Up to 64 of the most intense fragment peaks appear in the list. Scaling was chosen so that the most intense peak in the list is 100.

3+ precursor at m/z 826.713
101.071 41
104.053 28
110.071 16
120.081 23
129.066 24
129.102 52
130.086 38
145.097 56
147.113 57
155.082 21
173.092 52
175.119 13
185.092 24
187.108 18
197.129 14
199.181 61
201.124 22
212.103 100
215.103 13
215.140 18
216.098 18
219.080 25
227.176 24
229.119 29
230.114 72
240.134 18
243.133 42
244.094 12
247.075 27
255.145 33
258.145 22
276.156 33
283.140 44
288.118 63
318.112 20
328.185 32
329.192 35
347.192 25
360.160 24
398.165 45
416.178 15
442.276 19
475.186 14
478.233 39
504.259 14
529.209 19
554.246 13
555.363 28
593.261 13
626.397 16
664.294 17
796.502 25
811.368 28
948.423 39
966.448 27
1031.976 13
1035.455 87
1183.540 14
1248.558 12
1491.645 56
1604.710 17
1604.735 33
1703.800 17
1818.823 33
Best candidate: GATADMLDVLDQNVSHFADMAEK, very strong
Modifications: none | Taxon: Bacillus subtilis | Stretches of unproven order: G1-A2, A4-D5, D11-Q12, N13-V14
What each peak is: 212.103 is b3-H2O | 1035.455 is y9 | 230.114 is b3 | 288.118 is internal TAD | 147.113 is y1 | 1491.645 is y13 | 145.097 is internal AT-CO | 173.092 is internal AT | 129.102 is y1-H2O | 398.165 is b5-H2O | 283.140 is b4-H2O | 101.071 is a2 | 478.233 is y4 | 948.423 is y8 | 130.086 is y1-NH3 | 276.156 is y2 | 1604.735 is y14 | 1818.823 is y16 | 328.185 is internal LDV | 229.119 is internal LD | 811.368 is y7 | 104.053 is immonium M | 966.448 is y17 2+ | 247.075 is internal DM | 219.080 is internal DM-CO | 347.192 is y3 | 129.066 is b2 | 360.160 is internal DML | 120.081 is immonium F | 258.145 is y2-H2O | 201.124 is internal LD-CO | 155.082 is internal AT-H2O | 318.112 is internal ADM | 529.209 is b6-H2O | 216.098 is internal DQ-CO | 187.108 is internal VS | 1703.800 is y15 | 664.294 is y6 | 110.071 is immonium H | 416.178 is b5 | 475.186 is internal DMLD | 1031.976 is y18 2+ | 593.261 is y5 | 215.103 is internal DV | 1248.558 is y11 | 244.094 is internal DQ

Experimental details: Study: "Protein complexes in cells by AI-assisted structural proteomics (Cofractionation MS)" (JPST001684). Sample from Bacillus subtilis subsp. subtilis str. 168. The study maps protein–protein interactions in Bacillus subtilis by combining in-cell crosslinking MS, co-fractionation MS and AlphaFold-Multimer structure prediction. In this co-fractionation dataset, lysates of cells crosslinked in vivo with DSSO and of untreated cells (three replicates each) were separated by size exclusion chromatography and fractions analysed by label-free LC-MS/MS to compare co-elution profiles. Protease used: trypsin. Acquired on Q Exactive.